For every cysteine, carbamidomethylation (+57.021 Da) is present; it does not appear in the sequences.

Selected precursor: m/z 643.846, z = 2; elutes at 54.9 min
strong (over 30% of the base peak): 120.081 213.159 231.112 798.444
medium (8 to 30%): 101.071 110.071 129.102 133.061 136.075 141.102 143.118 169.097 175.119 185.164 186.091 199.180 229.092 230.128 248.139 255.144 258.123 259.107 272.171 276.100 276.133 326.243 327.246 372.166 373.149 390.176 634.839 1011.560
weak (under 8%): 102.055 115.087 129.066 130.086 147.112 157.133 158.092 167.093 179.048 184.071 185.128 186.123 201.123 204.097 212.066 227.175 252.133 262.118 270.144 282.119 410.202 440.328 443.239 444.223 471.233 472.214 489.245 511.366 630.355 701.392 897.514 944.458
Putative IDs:
* QFNVPATTGVPR 99%
Modified residues: none | Cleavages seen: 7 of 11 | Organism: Brugia malayi
Annotation:
mz,ion
175.119,y1
272.171,y2
630.355,y6
701.392,y7
798.444,y8
897.514,y9
1011.560,y10
276.133,b2
390.176,b3
489.245,b4
158.092,y1-NH3
255.144,y2-NH3
258.123,b2-H2O
259.107,b2-NH3
372.166,b3-H2O
373.149,b3-NH3
471.233,b4-H2O
472.214,b4-NH3
101.071,a1
248.139,a2
634.839,precursor-H2O++
141.102,int(PA-CO)
169.097,int(PA)
252.133,int(PAT-H2O)
262.118,int(FN)
270.144,int(PAT)
120.081,imm F

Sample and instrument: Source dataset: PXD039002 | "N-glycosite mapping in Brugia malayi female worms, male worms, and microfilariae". Organism: Brugia malayi. Conditions of this sample: material: microfilariae; time: microfilariae; treatment: PNGase F deglycosylation in 18O water; extract: total tryptic peptides (no enrichment). Proteins were subjected to digestion with trypsin. Which instrument and fragmentation? Q Exactive and HCD.